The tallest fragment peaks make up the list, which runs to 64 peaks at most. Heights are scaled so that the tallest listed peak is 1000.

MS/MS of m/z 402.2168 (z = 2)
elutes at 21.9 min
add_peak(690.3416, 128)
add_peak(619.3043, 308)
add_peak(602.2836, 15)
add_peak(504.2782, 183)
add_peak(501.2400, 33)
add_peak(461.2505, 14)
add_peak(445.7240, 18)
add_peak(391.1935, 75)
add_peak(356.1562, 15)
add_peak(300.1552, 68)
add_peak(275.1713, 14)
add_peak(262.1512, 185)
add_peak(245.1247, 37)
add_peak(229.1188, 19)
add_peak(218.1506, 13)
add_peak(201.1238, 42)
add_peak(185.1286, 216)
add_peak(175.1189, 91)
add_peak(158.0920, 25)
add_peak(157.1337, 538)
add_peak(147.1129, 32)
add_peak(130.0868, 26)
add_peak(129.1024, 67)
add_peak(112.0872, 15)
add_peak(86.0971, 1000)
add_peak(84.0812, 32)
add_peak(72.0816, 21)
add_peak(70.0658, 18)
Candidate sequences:
1) LADLESR, very strong
Mods: none
Chemical formula: C33H58N10O13
Calculated monoisotopic mass: 802.4185 Da
Precursor mass error: +0.7 ppm
Bonds covered: 6 of 6
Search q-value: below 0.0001
Protein match: Large ribosomal subunit protein uL10 (rplJ, Q0RRT3)
Residues: 123-129
Species: Frankia alni
Precursor neutral mass: 802.419 Da
Order not fixed by the main ion series: none
Peak annotations: 86.0971: immonium L/I | 112.0872: immonium R-NH3 | 157.1337: a2 | 158.0920: y1-NH3 | 175.1189: y1 | 185.1286: b2 | 201.1238: internal DL-CO | 229.1188: internal DL | 245.1247: y2-NH3 | 262.1512: y2 | 300.1552: b3 | 391.1935: y3 | 504.2782: y4 | 602.2836: y5-NH3 | 619.3043: y5 | 690.3416: y6

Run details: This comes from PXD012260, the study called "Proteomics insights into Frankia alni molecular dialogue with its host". This sample is of Frankia alni ACN14a origin. The peptides come from proteins digested with trypsin. Measured on Q Exactive.